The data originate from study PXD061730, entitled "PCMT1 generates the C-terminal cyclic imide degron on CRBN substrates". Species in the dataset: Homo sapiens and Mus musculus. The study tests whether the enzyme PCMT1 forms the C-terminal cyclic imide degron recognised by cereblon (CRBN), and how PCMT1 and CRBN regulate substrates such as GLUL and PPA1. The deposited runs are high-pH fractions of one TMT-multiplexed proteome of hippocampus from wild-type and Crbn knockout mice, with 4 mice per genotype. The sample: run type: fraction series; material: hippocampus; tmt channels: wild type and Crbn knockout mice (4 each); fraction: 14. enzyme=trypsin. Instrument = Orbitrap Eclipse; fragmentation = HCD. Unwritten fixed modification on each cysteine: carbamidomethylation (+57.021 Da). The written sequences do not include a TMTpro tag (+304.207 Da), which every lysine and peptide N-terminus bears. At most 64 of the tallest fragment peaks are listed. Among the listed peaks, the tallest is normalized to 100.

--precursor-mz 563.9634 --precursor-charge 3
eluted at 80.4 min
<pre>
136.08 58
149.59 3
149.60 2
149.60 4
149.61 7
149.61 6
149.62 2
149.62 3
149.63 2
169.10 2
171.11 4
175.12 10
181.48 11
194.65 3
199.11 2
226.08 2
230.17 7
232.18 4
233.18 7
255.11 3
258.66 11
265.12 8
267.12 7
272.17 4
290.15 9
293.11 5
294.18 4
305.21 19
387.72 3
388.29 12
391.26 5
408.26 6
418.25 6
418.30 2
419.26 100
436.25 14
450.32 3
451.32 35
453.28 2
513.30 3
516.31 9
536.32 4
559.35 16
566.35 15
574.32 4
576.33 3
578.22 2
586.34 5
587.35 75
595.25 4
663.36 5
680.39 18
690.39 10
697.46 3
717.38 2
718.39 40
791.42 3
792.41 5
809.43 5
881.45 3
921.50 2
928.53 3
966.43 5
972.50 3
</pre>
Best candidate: NPAMYENDK
Certainty: secure
Molecular formula: C61[13C]14H118N14[15N]4O23S | Share of listed intensity explained: 69% | Bond coverage: 8 of 8 | Protein match: Cytochrome b-c1 complex subunit 8 (Uqcrq, Q9CQ69) | Protein's organism: Mus musculus | Stretches of unproven order: none
Fragment matches: 419.26 -> b(1), 587.35 -> b(3), 136.08 -> imm(Y), 718.39 -> b(4), 451.32 -> y(1), 305.21 -> tag ion, 680.39 -> y(3), 559.35 -> a(3), 566.35 -> y(2), 690.39 -> a(4), 516.31 -> b(2), 265.12 -> internal-YE-28, 663.36 -> y(3)-17, 293.11 -> internal-YE, 391.26 -> a(1), 809.43 -> y(4), 792.41 -> y(4)-17, 791.42 -> y(4)-18, 972.50 -> y(5), 881.45 -> b(5), 169.10 -> internal-PA